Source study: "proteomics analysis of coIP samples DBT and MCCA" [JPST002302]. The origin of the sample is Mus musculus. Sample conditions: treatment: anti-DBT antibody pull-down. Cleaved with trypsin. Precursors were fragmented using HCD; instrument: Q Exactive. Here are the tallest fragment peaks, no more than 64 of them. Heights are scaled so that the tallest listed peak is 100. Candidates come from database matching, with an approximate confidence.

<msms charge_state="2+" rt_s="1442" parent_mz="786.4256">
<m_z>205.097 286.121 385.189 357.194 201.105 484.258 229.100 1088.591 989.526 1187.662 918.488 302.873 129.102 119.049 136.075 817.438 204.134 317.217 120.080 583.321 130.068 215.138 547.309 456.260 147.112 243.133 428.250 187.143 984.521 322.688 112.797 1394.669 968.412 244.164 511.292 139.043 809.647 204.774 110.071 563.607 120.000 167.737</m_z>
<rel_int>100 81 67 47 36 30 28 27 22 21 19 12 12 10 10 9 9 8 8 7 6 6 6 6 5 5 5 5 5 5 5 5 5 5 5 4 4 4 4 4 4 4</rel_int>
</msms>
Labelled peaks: y1-H2O = 129.102; y1 = 147.112; a2 = 201.105; y2 = 204.134; int EI-CO = 215.138; b2 = 229.100; int EI = 243.133; b3 = 286.121; y3 = 317.217; a4 = 357.194; b4 = 385.189; y4-H2O = 428.250; a5 = 456.260; b5 = 484.258; y5 = 547.309; b6 = 583.321; y8 = 817.438; y9 = 918.488; y10 = 989.526; y11 = 1088.591; y12 = 1187.662
Match: [Delta:H(2)C(2)]-AMGVVVATGVNTEIGK (90%)
Mass error: -1.4 ppm; Cleavages seen: 11 of 15; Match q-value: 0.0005; From protein: Sarcoplasmic/endoplasmic reticulum calcium ATPase 2 (Atp2a2, O55143); Organism: Mus musculus; Neutral mass: 1570.837 Da